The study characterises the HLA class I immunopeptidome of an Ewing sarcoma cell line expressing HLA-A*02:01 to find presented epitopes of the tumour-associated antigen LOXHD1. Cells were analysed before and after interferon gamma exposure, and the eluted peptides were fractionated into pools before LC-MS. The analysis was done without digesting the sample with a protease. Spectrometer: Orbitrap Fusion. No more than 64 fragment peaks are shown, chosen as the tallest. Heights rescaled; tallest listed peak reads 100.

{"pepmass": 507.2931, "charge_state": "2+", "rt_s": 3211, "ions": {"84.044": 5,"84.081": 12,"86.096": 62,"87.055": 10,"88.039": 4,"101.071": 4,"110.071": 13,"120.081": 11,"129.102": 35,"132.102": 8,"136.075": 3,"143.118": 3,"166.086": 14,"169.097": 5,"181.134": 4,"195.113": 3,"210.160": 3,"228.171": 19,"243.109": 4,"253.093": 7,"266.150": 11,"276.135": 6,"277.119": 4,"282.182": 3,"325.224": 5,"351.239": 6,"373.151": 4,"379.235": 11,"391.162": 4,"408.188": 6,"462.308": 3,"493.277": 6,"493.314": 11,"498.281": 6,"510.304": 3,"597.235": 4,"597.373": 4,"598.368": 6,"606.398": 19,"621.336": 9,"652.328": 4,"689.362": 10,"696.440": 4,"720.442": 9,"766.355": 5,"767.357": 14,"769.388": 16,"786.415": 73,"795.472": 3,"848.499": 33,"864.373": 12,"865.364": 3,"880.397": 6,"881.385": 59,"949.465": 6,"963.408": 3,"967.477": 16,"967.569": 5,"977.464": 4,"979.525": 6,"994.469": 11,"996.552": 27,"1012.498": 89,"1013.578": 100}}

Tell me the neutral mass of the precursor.
A neutral mass of 1012.572 Da follows from (m/z − 1.00728) × 2.

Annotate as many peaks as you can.
| m/z | ion |
|---|---|
| 166.09 | y_1 +F |
| 408.19 | y_3 +NQ |
| 689.36 | y_6 +PAI |
| 786.42 | y_7 +P |
| 228.17 | b_2 +KV |
| 325.22 | b_3 +P |
| 493.31 | b_5 +PA |
| 606.40 | b_6 +I |
| 720.44 | b_7 +N |
| 848.50 | b_8 +Q |
| 276.14 | y_2-18 |
| 277.12 | y_2-17 |
| 391.16 | y_3-17 |
| 769.39 | y_7-17 |
| 210.16 | b_2-18 |
| 1013.58 | parent |
| 266.15 | internal PPA |
| 282.18 | internal PAI |
| 379.24 | internal PPAI |
| 493.28 | internal PPAIN |
| 621.34 | internal PPAINQ |
| 84.04 | Q-17 immonium |
| 84.08 | K-17 immonium |
| 86.10 | L/I immonium |
| 87.06 | N immonium |
| 101.07 | Q immonium |
| 120.08 | F immonium |

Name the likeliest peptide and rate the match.
  KVPPAINQF [firm, 99%]

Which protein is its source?
Large ribosomal subunit protein eL8 (RPL7A, P62424), residues 75 to 83.

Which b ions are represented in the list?
b2, b3, b5, b6, b7 and b8.

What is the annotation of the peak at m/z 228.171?
m/z 228.171 is identified as b_2, representing the first 2 residues (KV), charge 1+.

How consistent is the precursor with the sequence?
The calculated value is m/z 507.2926, and the resulting error is +1.1 ppm.